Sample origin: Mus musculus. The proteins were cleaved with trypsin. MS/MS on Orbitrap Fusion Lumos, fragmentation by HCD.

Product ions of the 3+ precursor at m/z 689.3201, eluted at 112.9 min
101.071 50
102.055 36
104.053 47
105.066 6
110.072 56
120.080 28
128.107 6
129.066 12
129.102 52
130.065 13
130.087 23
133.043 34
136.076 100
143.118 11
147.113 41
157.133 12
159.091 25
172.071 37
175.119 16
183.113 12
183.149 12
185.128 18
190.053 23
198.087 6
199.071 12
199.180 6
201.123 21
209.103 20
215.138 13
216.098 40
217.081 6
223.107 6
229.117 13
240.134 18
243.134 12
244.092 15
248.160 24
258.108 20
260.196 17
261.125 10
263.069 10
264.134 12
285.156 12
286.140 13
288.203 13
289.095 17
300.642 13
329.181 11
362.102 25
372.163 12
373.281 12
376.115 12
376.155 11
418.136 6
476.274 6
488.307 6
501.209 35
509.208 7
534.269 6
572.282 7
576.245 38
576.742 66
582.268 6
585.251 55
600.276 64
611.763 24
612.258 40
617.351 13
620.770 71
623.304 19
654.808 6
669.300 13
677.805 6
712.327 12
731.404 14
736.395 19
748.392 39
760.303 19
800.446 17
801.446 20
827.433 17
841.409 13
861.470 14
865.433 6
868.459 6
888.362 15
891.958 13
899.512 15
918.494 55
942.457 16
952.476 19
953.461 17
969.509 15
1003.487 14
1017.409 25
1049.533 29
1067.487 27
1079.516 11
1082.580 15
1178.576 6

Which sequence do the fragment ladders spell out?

Precursor at m/z 689.3201 and 3+, hence neutral mass 2064.938 Da.

Beginning at water plus a proton (19.018), read the y ions from the C-terminus:
y1 147.113: +128.095 = K
y2 260.196: +113.083 = L/I
y3 373.281: +113.085 = L/I
y4 488.307: +115.026 = D
y5 617.351: +129.044 = E
y6 748.392: +131.041 = M
y7 861.470: +113.078 = L/I
y8 918.494: +57.024 = G
y9 1049.533: +131.039 = M
y10 1178.576: +129.043 = E
Spacing between the final y ion and MH+: 887.37 = a stretch of undetermined residues

The b series goes from the N-terminus, and its starting value is a proton (1.007):
b2 209.103: +208.096 = a mass that would fit A + H
b3 372.163: +163.060 = Y
b4 501.209: +129.046 = E
b5 600.276: +99.067 = V
b6 760.303: +160.027 = C(+57.02)
b7 888.362: +128.059 = Q
b8 1017.409: +129.047 = E

That gives (208.096 Da)YEVC(cam)QEMGLMEDLLK; these steps do not settle the rest. Any L could be I.

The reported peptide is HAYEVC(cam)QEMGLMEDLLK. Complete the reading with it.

HA accounts for the 208.096 gap (calc. 208.096).
Total: 2064.932 Da calculated, 2064.938 Da from the precursor.

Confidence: very high, 99%
Annotated peaks:
mz,ion
101.071,imm Q
102.055,imm E
104.053,imm M
110.072,imm H
129.102,y1-H2O
130.087,y1-NH3
133.043,imm C(cam)
136.076,imm Y
147.113,y1
209.103,b2
260.196,y2
300.642,b5++
372.163,b3
373.281,y3
376.115,internal MED
418.136,internal C(cam)QE
488.307,y4
501.209,b4
509.208,b8++
572.282,a5
582.268,b5-H2O
600.276,b5
617.351,y5
748.392,y6
760.303,b6
861.470,y7
888.362,b7
918.494,y8
1017.409,b8
1049.533,y9
1178.576,y10